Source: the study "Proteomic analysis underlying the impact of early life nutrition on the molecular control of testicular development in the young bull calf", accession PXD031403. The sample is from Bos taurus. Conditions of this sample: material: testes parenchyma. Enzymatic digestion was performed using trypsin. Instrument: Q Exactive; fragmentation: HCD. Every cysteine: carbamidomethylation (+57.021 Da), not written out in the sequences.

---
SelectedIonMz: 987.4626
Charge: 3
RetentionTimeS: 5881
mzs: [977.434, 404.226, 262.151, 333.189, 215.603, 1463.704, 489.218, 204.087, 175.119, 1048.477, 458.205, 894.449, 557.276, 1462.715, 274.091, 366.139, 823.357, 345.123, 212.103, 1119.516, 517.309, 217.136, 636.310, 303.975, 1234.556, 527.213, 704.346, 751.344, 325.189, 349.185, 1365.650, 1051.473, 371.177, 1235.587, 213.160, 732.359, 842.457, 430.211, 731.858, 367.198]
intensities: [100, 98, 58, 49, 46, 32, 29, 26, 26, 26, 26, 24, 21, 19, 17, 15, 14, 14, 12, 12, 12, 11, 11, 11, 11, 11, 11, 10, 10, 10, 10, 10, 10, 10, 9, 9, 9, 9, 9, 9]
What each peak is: 175.119 [y1], 262.151 [y2], 349.185 [y3], 636.310 [y5], 751.344 [y6], 977.434 [y8], 489.218 [y8++], 1048.477 [y9], 1119.516 [y10], 1234.556 [y11], 823.357 [y15++], 842.457 [b9], 527.213 [PGEQD internal]
Candidate sequences:
- GLAESSLALLMDNPGEQDAAPEDTWSSR	very likely, 90%
Share of listed intensity explained: 38%
Bond coverage: 11 of 27
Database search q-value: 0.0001
Protein: Protein angel homolog 1 (ANGEL1, E1B8C9)
Location: 85-112
Observed mass: 2959.366 Da
Order not fixed by the main ion series: G1-L9, L10-N13, P14-Q17, P21-E22, T24-W25